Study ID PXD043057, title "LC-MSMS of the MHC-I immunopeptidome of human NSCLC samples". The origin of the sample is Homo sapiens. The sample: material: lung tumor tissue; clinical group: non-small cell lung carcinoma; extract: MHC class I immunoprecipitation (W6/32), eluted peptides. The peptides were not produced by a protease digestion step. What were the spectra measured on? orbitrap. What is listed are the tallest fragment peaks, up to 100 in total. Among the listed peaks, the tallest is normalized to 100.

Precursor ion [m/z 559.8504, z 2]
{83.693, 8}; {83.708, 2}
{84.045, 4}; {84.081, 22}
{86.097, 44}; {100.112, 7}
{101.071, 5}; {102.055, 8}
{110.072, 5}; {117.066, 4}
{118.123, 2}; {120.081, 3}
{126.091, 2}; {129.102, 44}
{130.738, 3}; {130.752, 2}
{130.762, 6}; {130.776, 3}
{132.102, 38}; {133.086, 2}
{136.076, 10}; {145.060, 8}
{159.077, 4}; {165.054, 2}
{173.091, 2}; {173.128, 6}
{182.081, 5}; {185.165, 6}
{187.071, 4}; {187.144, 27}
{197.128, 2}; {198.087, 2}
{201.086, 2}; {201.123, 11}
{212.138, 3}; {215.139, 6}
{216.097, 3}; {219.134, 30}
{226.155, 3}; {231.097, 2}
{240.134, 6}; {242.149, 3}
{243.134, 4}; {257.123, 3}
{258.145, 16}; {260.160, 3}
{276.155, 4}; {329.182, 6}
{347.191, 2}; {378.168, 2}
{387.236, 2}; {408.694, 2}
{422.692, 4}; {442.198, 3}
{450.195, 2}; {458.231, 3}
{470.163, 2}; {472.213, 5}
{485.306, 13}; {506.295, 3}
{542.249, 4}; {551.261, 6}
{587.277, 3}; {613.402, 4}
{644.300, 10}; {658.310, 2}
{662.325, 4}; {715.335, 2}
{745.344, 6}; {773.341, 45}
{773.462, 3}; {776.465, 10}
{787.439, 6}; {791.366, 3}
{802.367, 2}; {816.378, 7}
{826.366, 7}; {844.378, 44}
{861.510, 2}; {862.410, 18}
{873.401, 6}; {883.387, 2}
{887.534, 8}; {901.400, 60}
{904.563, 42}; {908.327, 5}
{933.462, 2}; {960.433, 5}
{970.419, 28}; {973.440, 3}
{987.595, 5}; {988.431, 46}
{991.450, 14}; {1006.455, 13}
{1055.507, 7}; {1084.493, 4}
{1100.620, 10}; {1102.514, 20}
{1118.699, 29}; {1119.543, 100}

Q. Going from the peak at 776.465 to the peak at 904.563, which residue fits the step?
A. Observed 128.098, residue mass 128.095, matched to lysine (K).

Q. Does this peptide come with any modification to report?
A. No, none.

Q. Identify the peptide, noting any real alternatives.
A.
#1 TIKYKPKQL, 99%

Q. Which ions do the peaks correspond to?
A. 84.045 imm Q-NH3 | 84.081 imm K-NH3 | 86.097 imm L/I | 101.071 imm Q | 132.102 y1 | 136.076 imm Y | 187.144 a2 | 197.128 b2-H2O | 215.139 b2 | 242.149 y2-H2O | 243.134 y2-NH3 | 260.160 y2 | 485.306 y4 | 506.295 b4 | 613.402 y5 | 776.465 y6 | 887.534 y7-NH3 | 904.563 y7 | 987.595 b8 | 1118.699 precursor